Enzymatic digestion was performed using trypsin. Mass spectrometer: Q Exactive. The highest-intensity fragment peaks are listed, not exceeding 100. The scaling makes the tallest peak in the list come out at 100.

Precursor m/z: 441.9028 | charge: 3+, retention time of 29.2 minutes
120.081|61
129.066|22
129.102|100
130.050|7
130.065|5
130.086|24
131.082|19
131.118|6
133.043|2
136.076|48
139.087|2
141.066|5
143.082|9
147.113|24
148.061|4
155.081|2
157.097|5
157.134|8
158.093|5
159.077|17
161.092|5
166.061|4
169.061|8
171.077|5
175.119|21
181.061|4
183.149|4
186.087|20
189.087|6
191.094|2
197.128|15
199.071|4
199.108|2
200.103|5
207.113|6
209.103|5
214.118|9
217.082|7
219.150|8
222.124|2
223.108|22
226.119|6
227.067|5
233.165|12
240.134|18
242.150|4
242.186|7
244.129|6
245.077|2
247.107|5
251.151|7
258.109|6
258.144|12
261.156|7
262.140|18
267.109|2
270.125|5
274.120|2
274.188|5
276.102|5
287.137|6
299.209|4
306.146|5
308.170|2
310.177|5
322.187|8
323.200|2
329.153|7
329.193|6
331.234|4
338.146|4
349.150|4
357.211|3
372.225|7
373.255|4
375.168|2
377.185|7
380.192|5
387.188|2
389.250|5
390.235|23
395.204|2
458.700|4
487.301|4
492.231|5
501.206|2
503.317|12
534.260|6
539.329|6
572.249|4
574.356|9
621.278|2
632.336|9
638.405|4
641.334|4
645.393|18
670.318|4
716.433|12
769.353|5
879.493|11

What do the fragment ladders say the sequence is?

Precursor m/z 441.9028, charge 3+, neutral mass 1322.687 Da.

y ions in order from the C-terminus, measured from water plus a proton (19.018):
y1 147.113: +128.095 = K
y2 262.140: +115.027 = D
y3 390.235: +128.095 = K
y4 503.317: +113.082 = L/I
y5 574.356: +71.039 = A
y6 645.393: +71.037 = A
y7 716.433: +71.040 = A
y8 879.493: +163.060 = Y
Difference between MH+ and the last y ion: 444.20 = a stretch that the mass alone does not identify

These steps get as far as {444.20}YAAALKDK, leaving the gaps open. L stands for leucine or isoleucine, which have the same mass.

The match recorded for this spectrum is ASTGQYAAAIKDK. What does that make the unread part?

444.20 = ASTGQ (calculated 444.197)
Its calculated mass is 1322.683 Da, and the precursor gives 1322.687.

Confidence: secure
Peak assignments:
129.102,y1-H2O
130.086,y1-NH3
131.082,a2
136.076,Y immonium
141.066,b2-H2O
147.113,y1
159.077,b2
214.118,int AAA
244.129,y2-H2O
262.140,y2
287.137,int TGQ
306.146,int YAA
323.200,y6 2+
349.150,int GQY
357.211,int IKD
372.225,y3-H2O
377.185,int YAAA
390.235,y3
503.317,y4
574.356,y5
645.393,y6
716.433,y7
879.493,y8